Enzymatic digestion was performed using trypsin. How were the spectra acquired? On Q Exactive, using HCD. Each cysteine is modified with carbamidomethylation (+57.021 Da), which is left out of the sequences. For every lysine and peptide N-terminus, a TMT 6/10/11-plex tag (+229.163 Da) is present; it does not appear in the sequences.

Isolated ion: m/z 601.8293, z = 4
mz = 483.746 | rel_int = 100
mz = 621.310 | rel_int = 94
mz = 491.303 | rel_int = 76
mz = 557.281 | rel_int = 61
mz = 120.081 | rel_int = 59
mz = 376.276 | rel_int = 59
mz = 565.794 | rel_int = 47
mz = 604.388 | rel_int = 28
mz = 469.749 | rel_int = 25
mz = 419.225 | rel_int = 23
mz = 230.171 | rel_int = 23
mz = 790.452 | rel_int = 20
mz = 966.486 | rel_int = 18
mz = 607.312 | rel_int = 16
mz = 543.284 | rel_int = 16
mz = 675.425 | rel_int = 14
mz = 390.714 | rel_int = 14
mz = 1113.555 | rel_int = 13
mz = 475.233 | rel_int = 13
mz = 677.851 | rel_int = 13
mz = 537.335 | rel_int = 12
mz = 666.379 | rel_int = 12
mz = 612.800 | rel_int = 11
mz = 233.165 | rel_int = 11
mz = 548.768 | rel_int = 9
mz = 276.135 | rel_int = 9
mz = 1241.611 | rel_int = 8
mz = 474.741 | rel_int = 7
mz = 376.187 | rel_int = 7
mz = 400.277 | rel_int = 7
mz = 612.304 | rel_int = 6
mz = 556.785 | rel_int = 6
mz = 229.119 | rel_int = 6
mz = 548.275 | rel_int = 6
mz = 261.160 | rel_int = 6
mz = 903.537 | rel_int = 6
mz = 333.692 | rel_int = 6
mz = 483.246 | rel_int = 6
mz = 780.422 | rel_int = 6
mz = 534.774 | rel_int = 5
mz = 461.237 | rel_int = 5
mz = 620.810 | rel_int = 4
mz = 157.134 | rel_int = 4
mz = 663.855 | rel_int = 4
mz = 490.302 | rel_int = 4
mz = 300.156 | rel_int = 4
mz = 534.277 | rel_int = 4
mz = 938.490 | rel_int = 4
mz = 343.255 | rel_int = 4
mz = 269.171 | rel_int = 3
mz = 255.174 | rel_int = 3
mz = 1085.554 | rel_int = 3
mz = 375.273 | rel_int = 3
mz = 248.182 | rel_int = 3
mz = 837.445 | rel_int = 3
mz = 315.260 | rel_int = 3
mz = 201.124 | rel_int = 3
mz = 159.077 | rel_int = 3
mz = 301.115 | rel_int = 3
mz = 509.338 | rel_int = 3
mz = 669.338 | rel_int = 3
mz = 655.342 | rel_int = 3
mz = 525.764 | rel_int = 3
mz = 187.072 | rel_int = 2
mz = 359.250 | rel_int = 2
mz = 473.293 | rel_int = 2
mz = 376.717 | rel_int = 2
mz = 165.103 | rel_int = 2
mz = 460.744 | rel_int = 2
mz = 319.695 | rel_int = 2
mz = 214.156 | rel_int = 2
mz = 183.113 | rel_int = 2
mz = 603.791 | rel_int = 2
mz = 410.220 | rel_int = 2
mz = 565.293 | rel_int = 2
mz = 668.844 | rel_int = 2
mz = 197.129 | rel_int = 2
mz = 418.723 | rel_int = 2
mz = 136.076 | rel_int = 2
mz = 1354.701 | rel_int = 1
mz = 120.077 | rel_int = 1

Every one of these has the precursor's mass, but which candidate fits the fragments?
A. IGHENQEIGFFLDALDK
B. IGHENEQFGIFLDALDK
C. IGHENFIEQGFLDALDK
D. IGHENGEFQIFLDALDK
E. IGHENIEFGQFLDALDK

D = IGHENGEFQIFLDALDK. Ion matches (b and y): 16 for A, 18 for B, 16 for C, 24 for D and 16 for E.

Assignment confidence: confident
Fragment annotation: 120.081: F immonium | 159.077: internal-GE-CO | 187.072: internal-GE | 201.124: internal-LD-CO | 229.119: internal-LD | 230.171: tag ion | 233.165: internal-IF-CO | 261.160: internal-IF | 269.171: b3++ | 276.135: internal-FQ | 300.156: internal-LDA | 301.115: internal-ENG | 315.260: a1 | 333.692: b4++ | 343.255: b1 | 359.250: y1-NH3 | 376.187: internal-FLD | 376.276: y1 | 390.714: b5++ | 400.277: b2 | 410.220: b6-H2O++ | 419.225: b6++ | 473.293: y2-H2O | 474.741: b7-H2O++ | 475.233: b7-NH3++ | 483.746: b7++ | 491.303: y2 | 509.338: a3 | 537.335: b3 | 548.275: b8-H2O++ | 548.768: b8-NH3++ | 557.281: b8++ | 604.388: y3 | 612.304: b9-H2O++ | 612.800: b9-NH3++ | 621.310: b9++ | 666.379: b4 | 668.844: b10-H2O++ | 669.338: b10-NH3++ | 675.425: y4 | 677.851: b10++ | 780.422: b5 | 790.452: y5 | 837.445: b6 | 903.537: y6 | 938.490: a7 | 966.486: b7 | 1085.554: a8 | 1113.555: b8 | 1241.611: b9 | 1354.701: b10